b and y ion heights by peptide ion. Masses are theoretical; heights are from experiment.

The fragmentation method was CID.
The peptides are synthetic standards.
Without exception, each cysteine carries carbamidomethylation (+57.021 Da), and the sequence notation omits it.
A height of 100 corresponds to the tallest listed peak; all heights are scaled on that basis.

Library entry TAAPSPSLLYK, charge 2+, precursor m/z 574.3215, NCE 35
(173.092 10%) "b2"
(244.129 26%) "b3"
(310.176 1%) "y2"
(428.214 1%) "b5"
(452.761 53%) "y8(2+)"
(488.279 100%) "y9(2+)"
(720.429 6%) "y6"
(807.461 4%) "y7"
(838.467 2%) "b9"
(904.514 100%) "y8"
(975.551 20%) "y9"
(1001.530 2%) "b10"

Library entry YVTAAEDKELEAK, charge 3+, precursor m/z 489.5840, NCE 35
(218.150 12%) "y2"
(263.139 32%) "b2"
(359.211 3%) "y6(2+)"
(364.187 3%) "b3"
(416.724 18%) "y7(2+)"
(460.277 5%) "y4"
(516.764 9%) "y9(2+)"
(552.283 9%) "y10(2+)"
(589.319 2%) "y5"
(602.806 100%) "y11(2+)"
(625.301 5%) "b11(2+)"
(652.341 14%) "y12(2+)"

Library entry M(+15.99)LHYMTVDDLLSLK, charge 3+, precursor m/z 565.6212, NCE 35
(260.197 2%) "y2"
(261.127 2%) "b2"
(344.716 3%) "y6(2+)"
(346.648 2%) "b5(2+)"
(347.229 26%) "y3"
(397.172 13%) "b6(2+)"
(398.186 2%) "b3"
(402.229 15%) "y7(2+)"
(446.706 19%) "b7(2+)"
(451.763 13%) "y8(2+)"
(460.313 33%) "y4"
(502.287 7%) "y9(2+)"
(504.220 21%) "b8(2+)"
(573.397 14%) "y5"
(618.275 24%) "b10(2+)"
(649.339 2%) "y11(2+)"
(674.817 17%) "b11(2+)"
(688.424 24%) "y6"
(692.289 10%) "b5"
(718.333 7%) "b12(2+)"
(774.411 2%) "y13(2+)"
(774.875 19%) "b13(2+)"
(793.337 25%) "b6"
(803.451 100%) "y7"
(892.406 12%) "b7"
(902.519 10%) "y8"
(1003.567 3%) "y9"
(1007.432 1%) "b8"
(1122.459 5%) "b9"
(1235.543 2%) "b10"

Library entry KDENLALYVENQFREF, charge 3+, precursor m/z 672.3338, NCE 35
(295.129 6%) "y2"
(392.714 2%) "b7(2+)"
(420.704 3%) "y6(2+)"
(451.230 16%) "y3"
(474.245 6%) "b8(2+)"
(485.225 2%) "y7(2+)"
(523.779 6%) "b9(2+)"
(534.759 3%) "y8(2+)"
(588.301 9%) "b10(2+)"
(598.298 23%) "y4"
(600.299 4%) "b5"
(616.291 4%) "y9(2+)"
(645.322 6%) "b11(2+)"
(708.351 2%) "y11(2+)"
(709.352 34%) "b12(2+)"
(726.357 6%) "y5"
(782.886 21%) "b13(2+)"
(784.420 18%) "b7"
(840.400 9%) "y6"
(860.936 100%) "b14(2+)"
(925.458 91%) "b15(2+)"
(947.483 10%) "b8"
(969.442 8%) "y7"
(1046.552 4%) "b9"
(1068.511 2%) "y8"
(1175.594 2%) "b10"

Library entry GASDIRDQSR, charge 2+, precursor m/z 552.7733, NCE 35
(175.119 2%) "y1"
(262.151 2%) "y2"
(331.125 2%) "b4"
(387.714 100%) "y6(2+)"
(390.210 26%) "y3"
(445.228 2%) "y7(2+)"
(465.717 1%) "b9(2+)"
(488.744 2%) "y8(2+)"
(505.237 5%) "y4"
(524.263 1%) "y9(2+)"
(600.310 2%) "b6"
(715.337 23%) "b7"
(930.428 2%) "b9"